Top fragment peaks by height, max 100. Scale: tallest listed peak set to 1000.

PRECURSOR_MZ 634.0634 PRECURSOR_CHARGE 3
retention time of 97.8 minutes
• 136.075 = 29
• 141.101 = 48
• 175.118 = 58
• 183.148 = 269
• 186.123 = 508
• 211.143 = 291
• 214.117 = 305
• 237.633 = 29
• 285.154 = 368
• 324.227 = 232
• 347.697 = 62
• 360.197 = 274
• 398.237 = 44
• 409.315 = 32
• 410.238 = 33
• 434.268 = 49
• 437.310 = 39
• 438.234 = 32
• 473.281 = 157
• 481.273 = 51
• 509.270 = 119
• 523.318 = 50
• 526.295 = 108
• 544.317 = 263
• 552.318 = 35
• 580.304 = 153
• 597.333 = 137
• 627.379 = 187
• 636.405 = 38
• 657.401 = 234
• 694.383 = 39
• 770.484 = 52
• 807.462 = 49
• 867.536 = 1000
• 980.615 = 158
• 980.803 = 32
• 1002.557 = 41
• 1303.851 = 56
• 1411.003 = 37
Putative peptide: [Carbamidomethyl]-GVALGAAPLLLPLLALGAGR 70%
Labelled peaks:
867.54,y9
186.12,a2
285.15,b3
214.12,b2
211.14,PL internal
360.20,y4
183.15,PL-CO internal
544.32,y6
657.40,y7
324.23,PLL internal
980.62,y10
473.28,y5
597.33,b7
526.30,b6
175.12,y1
770.48,y8
434.27,y9²⁺
807.46,b9
398.24,b4
437.31,PLLL internal
694.38,b8

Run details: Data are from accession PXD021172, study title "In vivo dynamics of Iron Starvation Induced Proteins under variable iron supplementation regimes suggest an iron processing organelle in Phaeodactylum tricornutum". Species of origin: Phaeodactylum tricornutum. Experimental condition: material: cells. The proteins underwent trypsin digestion. The instrument was Q Exactive Plus.